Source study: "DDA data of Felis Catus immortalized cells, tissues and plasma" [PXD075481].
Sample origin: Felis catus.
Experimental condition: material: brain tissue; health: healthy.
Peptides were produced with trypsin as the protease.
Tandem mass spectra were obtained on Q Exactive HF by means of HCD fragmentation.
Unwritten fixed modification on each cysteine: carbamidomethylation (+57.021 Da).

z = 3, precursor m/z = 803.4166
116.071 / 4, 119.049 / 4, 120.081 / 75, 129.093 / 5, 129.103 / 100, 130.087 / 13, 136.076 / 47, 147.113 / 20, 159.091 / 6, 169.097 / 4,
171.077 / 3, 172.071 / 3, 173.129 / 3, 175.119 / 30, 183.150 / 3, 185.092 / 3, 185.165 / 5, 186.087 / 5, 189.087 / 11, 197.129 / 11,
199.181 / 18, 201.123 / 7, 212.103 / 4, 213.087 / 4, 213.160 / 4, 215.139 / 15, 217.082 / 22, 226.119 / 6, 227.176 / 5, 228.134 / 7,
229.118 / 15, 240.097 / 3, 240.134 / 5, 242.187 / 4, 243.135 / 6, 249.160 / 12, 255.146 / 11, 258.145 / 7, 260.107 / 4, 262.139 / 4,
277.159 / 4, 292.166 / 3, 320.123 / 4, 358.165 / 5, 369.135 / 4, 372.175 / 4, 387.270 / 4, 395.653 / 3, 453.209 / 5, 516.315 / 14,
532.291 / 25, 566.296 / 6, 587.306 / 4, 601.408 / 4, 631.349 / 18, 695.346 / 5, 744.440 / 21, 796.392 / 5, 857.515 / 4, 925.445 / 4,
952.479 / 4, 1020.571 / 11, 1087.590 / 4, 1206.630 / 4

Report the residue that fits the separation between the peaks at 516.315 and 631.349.
Observed 115.034, residue mass 115.027, matched to aspartate (D).

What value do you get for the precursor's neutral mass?
The expression (m/z − 1.00728) × 3 evaluates to 2407.228 Da.

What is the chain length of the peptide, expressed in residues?
The peptide is 20 residues long.

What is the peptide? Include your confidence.
SLHDLETFMQGEYLLDELVR
Confidence: 90%

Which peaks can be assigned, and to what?
y1 (175.119); y3 (387.270); y4 (516.315); y5 (631.349); y7 (857.515); y8 (1020.571); y10 (1206.630); b2 (201.123); b4 (453.209); b5 (566.296); b6 (695.346); b7 (796.392); b8-H2O (925.445); a2 (173.129); immonium F (120.081); immonium Y (136.076)